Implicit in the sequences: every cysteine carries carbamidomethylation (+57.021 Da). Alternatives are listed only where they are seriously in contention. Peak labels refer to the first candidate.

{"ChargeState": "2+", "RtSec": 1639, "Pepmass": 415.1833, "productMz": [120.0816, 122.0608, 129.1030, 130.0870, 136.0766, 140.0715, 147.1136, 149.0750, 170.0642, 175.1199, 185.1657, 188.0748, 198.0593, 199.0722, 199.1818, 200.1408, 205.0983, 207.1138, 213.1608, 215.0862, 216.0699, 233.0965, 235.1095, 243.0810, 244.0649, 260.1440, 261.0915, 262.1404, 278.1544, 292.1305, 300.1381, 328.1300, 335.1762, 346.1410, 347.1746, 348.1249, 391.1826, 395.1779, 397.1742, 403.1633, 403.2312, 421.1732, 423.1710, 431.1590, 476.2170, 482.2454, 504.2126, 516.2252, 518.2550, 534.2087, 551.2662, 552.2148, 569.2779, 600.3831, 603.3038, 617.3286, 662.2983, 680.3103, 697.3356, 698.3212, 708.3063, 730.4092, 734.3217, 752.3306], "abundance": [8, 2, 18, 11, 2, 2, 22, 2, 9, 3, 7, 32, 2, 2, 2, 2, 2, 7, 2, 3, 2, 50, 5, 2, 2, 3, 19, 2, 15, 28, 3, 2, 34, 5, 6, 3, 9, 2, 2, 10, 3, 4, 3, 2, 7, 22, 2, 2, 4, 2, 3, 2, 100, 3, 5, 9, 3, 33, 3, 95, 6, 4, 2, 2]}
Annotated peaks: y1 (147.1136), y2 (278.1544), y3 (335.1762), y4 (482.2454), y5 (569.2779), y6 (698.3212), b2 (261.0915), b3 (348.1249), b5 (552.2148), y1-H2O (129.1030), y1-NH3 (130.0870), y2-H2O (260.1440), y5-H2O (551.2662), y6-H2O (680.3103), b2-H2O (243.0810), b2-NH3 (244.0649), b5-H2O (534.2087), a2 (233.0965), FG internal (205.0983), SF-CO internal (207.1138), SF internal (235.1095), SFG internal (292.1305), Q[Deamidated]SFG internal (421.1732), SFGM internal (423.1710), imm(F) (120.0816)
Putative peptide: MQ[Deamidated]SFGMK [high, 99%]
Elemental formula: C35H56N8O11S2 | Monoisotopic mass: 828.3510 Da | Protein match: D-3-phosphoglycerate dehydrogenase (PHGDH, O43175) | Protein positions: 164-170 | Species: Homo sapiens | Neutral mass: 828.352 Da

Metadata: organism=Homo sapiens. Protein cleavage by trypsin. The peptide ions were fragmented by HCD.